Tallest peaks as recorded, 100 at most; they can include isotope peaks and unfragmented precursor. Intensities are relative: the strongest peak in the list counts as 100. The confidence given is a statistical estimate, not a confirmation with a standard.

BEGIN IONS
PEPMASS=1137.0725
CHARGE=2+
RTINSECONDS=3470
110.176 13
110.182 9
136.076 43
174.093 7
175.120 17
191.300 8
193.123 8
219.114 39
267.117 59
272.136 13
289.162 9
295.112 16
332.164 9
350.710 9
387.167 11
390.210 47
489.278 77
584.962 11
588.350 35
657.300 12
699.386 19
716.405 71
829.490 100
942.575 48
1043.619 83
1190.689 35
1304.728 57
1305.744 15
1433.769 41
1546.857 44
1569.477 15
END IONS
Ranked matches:
- YMMN[Deamidated]SVLENFTILQVVTNR, almost certain, 98%
Theoretical neutral mass: 2272.1232 Da
Precursor mass error: +3.2 ppm
Cleavages seen: 14 of 18
Residues whose order the peaks leave open: Y1-M2, M3-V6
Peak labels: 829.49 -> y7 | 1043.62 -> y9 | 489.28 -> y4 | 716.41 -> y6 | 267.12 -> a2 | 1304.73 -> y11 | 942.58 -> y8 | 390.21 -> y3 | 1546.86 -> y13 | 136.08 -> immonium Y | 1433.77 -> y12 | 1190.69 -> y10 | 588.35 -> y5 | 175.12 -> y1 | 295.11 -> b2 | 272.14 -> y2-NH3 | 289.16 -> y2

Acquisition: The origin of the sample is Homo sapiens. The protease used was trypsin. Fragmented using HCD.